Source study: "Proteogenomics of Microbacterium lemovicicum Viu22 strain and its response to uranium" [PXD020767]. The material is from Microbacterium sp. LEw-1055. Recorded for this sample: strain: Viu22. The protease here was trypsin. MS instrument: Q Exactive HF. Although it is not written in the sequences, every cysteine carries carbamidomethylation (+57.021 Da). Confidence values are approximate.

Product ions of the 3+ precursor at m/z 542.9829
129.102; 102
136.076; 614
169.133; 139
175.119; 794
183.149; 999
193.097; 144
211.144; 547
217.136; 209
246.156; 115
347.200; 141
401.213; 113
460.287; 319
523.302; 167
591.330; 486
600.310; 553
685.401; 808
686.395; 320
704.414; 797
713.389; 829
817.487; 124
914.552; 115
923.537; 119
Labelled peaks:
* 175.12 = y1+
* 183.15 = int(IP-CO)
* 211.14 = int(IP)
* 246.16 = y2+
* 347.20 = y3+
* 460.29 = y4+
* 591.33 = y5+
* 600.31 = b6+
* 685.40 = a7+
* 686.40 = y13++
* 704.41 = y6+
* 713.39 = b7+
* 817.49 = y7+
* 914.55 = y8+
* 923.54 = b9+
First choice: VRAESGIPIIMLTAR
Chance of being right: 0.99
Runners-up: n/a
Mods: none
Elemental formula: C71H127N21O20S
Theoretical neutral mass: 1625.9287 Da
Precursor mass error: -1.1 ppm
Bonds covered: 10 of 14
Order not shown by the fragments: V1-R2, A3-G6